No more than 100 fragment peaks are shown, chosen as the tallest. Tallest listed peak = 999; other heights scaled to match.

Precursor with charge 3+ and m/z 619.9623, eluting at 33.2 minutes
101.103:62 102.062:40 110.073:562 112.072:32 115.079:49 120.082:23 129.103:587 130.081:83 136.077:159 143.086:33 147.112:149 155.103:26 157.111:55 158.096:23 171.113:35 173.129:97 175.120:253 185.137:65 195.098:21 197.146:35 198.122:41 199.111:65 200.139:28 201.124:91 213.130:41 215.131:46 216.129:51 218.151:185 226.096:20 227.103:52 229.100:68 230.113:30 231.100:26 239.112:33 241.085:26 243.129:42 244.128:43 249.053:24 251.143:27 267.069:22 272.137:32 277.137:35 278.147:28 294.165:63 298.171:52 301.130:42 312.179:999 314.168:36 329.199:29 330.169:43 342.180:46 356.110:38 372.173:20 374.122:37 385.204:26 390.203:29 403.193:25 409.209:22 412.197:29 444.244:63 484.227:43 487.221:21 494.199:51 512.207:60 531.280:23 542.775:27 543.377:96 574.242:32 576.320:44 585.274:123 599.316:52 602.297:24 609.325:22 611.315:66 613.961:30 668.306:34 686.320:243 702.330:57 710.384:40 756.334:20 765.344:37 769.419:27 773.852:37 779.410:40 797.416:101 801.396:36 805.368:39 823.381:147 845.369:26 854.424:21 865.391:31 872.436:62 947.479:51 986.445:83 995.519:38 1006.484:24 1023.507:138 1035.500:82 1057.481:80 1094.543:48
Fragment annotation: y1 +R (175.120); y2 +H (312.179); y4 +GD (484.227); y5 +T (585.274); y6 +T (686.320); y7 +H (823.381); y7²⁺ (412.197); y8 +Y (986.445); y9 +A (1057.481); y15²⁺ (865.391); b6 (702.330); b7 +V (801.396); b8 +A (872.436); b9 +Y (1035.500); b14²⁺ (773.852); y2-H2O (294.165); y6-H2O (668.306); y7-H2O (805.368); y7-H2O²⁺ (403.193); y13-H2O²⁺ (756.334); b2-H2O (198.122); b8-H2O (854.424); prec-H2O³⁺ (613.961); int(VA) (171.113); int(SL-CO) (173.129); int(SL) (201.124); int(HT) (239.112); int(YH) (301.130); int(SLE) (330.169); int(EED-H2O) (356.110); int(EED) (374.122); Imm-H (110.073); Imm-Y (136.077)
Ranking:
1. KSLEEDVAYHTTGDHR	99%
PTMs: none | Chemical formula: C78H120N24O29 | Mass error: -0.1 ppm | Share of listed intensity explained: 51% | Bonds covered: 10 of 15 | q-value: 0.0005

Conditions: Sample origin: Solanum tuberosum. The study compares tuber proteomes of potato cultivars and diploid Solanum hybrid clones that are highly resistant or susceptible to the soft-rot bacterium Dickeya solani. Tubers were wounded and inoculated with bacteria, mock-inoculated with water, or left intact, and sampled 8 hours later for label-free proteomics. Recorded for this sample: material: tuber tissue. Digestion: trypsin. The instrument used was Q Exactive.